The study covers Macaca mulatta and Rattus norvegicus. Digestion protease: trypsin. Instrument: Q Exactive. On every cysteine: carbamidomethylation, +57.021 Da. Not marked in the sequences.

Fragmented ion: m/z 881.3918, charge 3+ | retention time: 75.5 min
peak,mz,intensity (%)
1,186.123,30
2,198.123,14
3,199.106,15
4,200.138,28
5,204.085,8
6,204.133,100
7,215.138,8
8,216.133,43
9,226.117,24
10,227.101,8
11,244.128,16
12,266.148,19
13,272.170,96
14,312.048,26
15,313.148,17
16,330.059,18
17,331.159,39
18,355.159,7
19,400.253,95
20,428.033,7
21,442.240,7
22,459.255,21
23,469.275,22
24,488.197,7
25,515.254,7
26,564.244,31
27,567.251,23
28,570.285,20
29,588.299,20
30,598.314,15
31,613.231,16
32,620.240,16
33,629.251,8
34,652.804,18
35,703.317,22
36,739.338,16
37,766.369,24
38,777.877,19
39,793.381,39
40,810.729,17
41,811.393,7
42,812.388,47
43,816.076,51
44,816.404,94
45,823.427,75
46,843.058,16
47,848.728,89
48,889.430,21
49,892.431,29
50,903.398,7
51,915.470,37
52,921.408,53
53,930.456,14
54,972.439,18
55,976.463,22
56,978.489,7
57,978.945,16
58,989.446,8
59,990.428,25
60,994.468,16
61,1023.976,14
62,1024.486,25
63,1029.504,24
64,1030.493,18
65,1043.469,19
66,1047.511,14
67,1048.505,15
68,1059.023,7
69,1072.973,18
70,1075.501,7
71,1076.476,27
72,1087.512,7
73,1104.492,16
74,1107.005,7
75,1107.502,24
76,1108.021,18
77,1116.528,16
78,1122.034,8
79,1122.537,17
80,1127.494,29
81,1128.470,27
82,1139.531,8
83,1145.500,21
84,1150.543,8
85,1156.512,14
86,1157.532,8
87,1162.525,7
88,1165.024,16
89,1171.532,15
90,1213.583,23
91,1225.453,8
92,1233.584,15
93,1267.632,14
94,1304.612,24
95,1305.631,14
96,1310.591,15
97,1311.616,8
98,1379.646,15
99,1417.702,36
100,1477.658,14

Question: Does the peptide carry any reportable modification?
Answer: Yes, specifically phosphorylation on S15 and phosphorylation on S19.

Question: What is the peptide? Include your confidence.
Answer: SKDKEDLVCSAALHS[Phospho]PQES[Phospho]PVGK (firm, 99%)

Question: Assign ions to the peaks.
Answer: {"204.133": "y2", "400.253": "y4", "816.404": "b7", "848.728": "prec-98(3+)", "823.427": "y8-98", "921.408": "y8", "812.388": "b15-98(2+)", "216.133": "b2", "331.159": "b3", "915.470": "b8", "1417.702": "b13", "564.244": "y10-98(2+)", "186.123": "y2-18", "1127.494": "y10-98", "990.428": "y9-98", "1107.502": "y20-98(2+)", "1304.612": "b12", "226.117": "PQ internal", "567.251": "y5", "703.317": "b6", "469.275": "y5-98", "1145.500": "b10-17", "459.255": "b4", "588.299": "b5", "570.285": "b5-18", "777.877": "b14(2+)", "1043.469": "y19-98(2+)", "1072.973": "b19-98(2+)", "652.804": "b12(2+)", "313.148": "b3-18", "244.128": "KD internal", "1165.024": "y21-98(2+)", "613.231": "y10(2+)", "978.945": "y18-98(2+)", "1233.584": "b11", "598.314": "y6-98", "199.106": "b2-17", "1156.512": "y20(2+)", "198.123": "b2-18", "1047.511": "a9", "989.446": "b18-98(2+)", "1311.616": "y12-98", "1225.453": "y10", "355.159": "PQE internal", "903.398": "y8-18", "488.197": "DKED internal", "1075.501": "b9", "1162.525": "b10"}